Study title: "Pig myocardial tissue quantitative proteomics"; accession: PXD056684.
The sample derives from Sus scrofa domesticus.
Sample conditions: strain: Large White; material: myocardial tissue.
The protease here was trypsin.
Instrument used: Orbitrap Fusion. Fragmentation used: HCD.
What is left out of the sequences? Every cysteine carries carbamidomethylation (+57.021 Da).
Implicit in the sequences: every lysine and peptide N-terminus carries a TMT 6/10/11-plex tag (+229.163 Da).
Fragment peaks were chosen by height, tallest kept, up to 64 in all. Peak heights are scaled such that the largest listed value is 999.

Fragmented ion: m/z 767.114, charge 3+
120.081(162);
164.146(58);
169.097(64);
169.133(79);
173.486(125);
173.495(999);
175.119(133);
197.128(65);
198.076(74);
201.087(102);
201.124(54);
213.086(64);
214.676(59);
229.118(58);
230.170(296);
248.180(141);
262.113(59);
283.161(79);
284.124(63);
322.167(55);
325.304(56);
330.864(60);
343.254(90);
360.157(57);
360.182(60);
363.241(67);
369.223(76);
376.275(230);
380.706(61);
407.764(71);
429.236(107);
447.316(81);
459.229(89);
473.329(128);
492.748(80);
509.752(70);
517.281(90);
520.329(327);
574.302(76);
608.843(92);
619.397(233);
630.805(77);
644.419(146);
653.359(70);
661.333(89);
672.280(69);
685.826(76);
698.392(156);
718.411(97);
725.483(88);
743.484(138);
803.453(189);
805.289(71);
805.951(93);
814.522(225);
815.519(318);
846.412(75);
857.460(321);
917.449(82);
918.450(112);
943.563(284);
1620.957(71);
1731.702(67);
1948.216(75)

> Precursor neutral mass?
2298.320 Da, calculated as (m/z − 1.00728) × 3.

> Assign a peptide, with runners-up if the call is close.
LITSVAEVVNNDPVVGSK
Match confidence: 99%
Competing matches: -

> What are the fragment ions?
{"520.329": "y3", "815.519": "y6", "230.170": "cleaved tag", "943.563": "b7", "619.397": "y4", "376.275": "y1", "814.522": "b6", "644.419": "b4", "743.484": "b5", "343.254": "b1"}

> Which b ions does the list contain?
b1, b4, b5, b6 and b7.

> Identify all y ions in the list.
y1, y3, y4 and y6.

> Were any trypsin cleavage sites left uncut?
Zero.